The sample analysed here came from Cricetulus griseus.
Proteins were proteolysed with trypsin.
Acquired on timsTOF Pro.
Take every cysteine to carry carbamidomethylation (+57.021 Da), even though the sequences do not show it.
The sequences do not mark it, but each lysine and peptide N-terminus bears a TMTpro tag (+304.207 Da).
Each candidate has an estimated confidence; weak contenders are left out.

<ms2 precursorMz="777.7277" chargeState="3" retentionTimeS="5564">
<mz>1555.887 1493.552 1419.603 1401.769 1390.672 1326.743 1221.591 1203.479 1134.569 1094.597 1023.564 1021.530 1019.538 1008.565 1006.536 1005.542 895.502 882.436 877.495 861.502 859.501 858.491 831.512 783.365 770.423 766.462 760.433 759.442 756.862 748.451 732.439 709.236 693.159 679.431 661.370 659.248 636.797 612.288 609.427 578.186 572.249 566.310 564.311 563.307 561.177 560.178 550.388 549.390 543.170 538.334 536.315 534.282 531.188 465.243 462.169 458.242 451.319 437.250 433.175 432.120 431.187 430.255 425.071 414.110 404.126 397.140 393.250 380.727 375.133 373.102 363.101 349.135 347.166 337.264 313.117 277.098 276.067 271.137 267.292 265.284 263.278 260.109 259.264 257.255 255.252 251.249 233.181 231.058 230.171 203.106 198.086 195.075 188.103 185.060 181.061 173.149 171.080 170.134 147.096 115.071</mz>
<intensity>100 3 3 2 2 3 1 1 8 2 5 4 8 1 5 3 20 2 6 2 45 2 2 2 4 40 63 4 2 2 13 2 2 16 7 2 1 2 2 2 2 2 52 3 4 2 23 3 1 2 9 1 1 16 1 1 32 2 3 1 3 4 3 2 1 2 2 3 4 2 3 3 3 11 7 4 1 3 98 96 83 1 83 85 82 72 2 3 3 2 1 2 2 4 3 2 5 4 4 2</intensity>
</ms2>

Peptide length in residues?
It contains 15 residues.

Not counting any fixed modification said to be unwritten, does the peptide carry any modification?
No, none.

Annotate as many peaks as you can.
375.133: int. VCD | 437.250: a1 | 451.319: y1 | 465.243: b1 | 536.315: a2 | 550.388: y2 | 564.311: b2 | 661.370: b3 | 679.431: y3 | 732.439: a4 | 748.451: y4-H2O | 760.433: b4 | 766.462: y4 | 831.512: a5 | 859.501: b5 | 877.495: y5-H2O | 895.502: y5 | 1006.536: y6-NH3 | 1019.538: b6 | 1023.564: y6 | 1134.569: b7 | 1221.591: b8

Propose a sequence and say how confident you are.
CVPVVCDSSQESEVK - 99%

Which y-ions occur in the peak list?
y1, y2, y3, y4, y5 and y6.